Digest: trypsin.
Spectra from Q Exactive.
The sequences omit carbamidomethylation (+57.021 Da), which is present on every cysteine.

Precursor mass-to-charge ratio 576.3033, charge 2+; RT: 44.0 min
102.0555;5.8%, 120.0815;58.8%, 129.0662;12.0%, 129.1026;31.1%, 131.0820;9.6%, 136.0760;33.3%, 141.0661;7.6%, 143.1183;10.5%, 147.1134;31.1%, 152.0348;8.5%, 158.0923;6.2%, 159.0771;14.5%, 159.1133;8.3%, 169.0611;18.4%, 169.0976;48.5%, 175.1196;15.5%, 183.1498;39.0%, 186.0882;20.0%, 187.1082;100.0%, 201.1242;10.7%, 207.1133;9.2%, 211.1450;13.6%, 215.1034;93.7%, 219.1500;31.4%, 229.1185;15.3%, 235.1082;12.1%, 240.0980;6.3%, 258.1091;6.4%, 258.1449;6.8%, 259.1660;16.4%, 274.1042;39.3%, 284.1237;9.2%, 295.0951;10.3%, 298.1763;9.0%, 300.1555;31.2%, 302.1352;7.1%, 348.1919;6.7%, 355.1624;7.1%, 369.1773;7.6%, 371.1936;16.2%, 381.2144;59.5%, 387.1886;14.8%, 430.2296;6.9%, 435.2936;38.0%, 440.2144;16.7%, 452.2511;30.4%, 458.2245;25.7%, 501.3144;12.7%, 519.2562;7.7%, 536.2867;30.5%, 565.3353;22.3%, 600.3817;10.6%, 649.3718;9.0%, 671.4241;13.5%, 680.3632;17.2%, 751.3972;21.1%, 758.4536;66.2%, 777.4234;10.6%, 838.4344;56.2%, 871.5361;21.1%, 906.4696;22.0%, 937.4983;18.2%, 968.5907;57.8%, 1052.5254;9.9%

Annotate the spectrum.
147.11,y(1)
381.21,y(3)
452.25,y(4)
565.34,y(5)
680.36,y(6)
751.40,y(7)
838.43,y(8)
937.50,y(9)
1052.53,y(10)
215.10,b(2)
129.10,y(1)-H2O
201.12,y(2)-NH3
187.11,a(2)
258.14,internal VSA
274.10,internal SAD
284.12,internal DVS-H2O
300.16,internal ADL
302.14,internal DVS
348.19,internal LAY
371.19,internal ADLA
387.19,internal SADL
136.08,imm(Y)

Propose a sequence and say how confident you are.
VDVSADLAYAK
Assignment confidence: 99%
Also possible: none in contention
Likely interfering peptide: FVEQIPTYR, charge 2, m/z 576.81; its peaks: y(1) 175.12, y(4) 536.29, y(5) 649.37, y(6) 777.42, y(7) 906.47